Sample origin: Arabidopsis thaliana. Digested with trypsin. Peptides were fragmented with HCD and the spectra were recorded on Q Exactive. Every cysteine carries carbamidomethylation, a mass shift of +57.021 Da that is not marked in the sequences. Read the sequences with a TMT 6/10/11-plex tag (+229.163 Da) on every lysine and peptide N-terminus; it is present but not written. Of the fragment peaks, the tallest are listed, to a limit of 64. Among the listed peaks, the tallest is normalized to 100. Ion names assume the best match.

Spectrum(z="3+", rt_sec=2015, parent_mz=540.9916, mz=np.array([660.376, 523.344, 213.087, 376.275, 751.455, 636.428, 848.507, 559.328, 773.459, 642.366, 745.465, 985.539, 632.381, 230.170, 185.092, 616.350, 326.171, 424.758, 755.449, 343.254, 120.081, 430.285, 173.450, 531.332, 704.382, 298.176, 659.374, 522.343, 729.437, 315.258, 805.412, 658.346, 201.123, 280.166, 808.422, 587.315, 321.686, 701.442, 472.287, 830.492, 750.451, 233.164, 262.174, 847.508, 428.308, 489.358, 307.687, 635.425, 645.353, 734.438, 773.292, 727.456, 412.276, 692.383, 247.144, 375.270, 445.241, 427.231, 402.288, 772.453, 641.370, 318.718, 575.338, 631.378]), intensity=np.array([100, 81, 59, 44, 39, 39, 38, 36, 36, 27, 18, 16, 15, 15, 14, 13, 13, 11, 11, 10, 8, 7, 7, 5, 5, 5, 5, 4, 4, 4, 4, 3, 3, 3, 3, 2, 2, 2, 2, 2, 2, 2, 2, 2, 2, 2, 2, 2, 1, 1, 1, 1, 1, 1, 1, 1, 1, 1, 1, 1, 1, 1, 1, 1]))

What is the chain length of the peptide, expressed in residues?
10 residues.

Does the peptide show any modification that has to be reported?
Nope.

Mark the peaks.
y1: 376.275
y2: 523.344
y2++: 262.174
y3: 636.428
y3++: 318.718
y4: 751.455
y5: 848.507
y5++: 424.758
b1: 343.254
b2: 430.285
b3: 559.328
b4: 660.376
b5: 773.459
b7: 985.539
y5-H2O: 830.492
b2-H2O: 412.276
b4-H2O: 642.366
b5-H2O: 755.449
a1: 315.258
a2: 402.288
a3: 531.332
a4: 632.381
a5: 745.465
internal PD-CO: 185.092
internal PD: 213.087
internal IPD: 326.171
Imm-F: 120.081
cleaved tag: 230.170

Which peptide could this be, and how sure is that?
LSETIPDIFK [very strong, 99%]

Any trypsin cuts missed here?
The peptide contains none.

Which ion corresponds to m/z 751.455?
The ion y4 accounts for m/z 751.455: the last 4 residues (DIFK), charge 1+.

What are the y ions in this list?
y1, y2, y3, y4 and y5.